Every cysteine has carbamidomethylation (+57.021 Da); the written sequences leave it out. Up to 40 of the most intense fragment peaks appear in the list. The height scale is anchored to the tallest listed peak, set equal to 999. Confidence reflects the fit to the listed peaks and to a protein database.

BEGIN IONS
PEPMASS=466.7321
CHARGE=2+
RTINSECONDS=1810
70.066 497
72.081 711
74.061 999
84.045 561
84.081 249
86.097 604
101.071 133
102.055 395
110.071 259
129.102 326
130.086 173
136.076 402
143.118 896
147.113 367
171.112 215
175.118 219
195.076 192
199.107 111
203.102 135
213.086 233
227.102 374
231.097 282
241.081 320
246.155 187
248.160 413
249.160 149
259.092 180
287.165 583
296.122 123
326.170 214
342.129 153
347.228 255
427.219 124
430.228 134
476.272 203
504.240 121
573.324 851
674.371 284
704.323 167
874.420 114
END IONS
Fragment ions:
| m/z | ion |
|---|---|
| 147.113 | y1 |
| 248.160 | y2 |
| 347.228 | y3 |
| 476.272 | y4 |
| 573.324 | y5 |
| 287.165 | y5^2 |
| 674.371 | y6 |
| 259.092 | b2 |
| 129.102 | y1-18 |
| 130.086 | y1-17 |
| 241.081 | b2-18 |
| 342.129 | b3-18 |
| 102.055 | a1 |
| 231.097 | a2 |
| 171.112 | int. TP-28 |
| 199.107 | int. TP |
| 227.102 | int. PE |
| 326.170 | int. PEV |
| 427.219 | int. TPEV |
| 70.066 | Imm-P |
| 72.081 | Imm-V |
| 74.061 | Imm-T |
| 84.045 | Imm-E-18 |
| 84.081 | Imm-K-17 |
Peptide candidates:
* EETPEVTK (0.99)
Formula: C39H65N9O17 | Mass error: -0.2 ppm | Share of listed intensity explained: 68% | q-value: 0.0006 | Source protein: Microtubule-associated protein 1B (Map1b, P14873) | Position in protein: 563-570 | Measured neutral mass: 931.450 Da | Residues the ladder does not order: none

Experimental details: Taxonomy: Mus musculus. Sample conditions: genotype: wild type. The proteins were cleaved with trypsin. Instrument: Q Exactive Plus (fragmentation by HCD).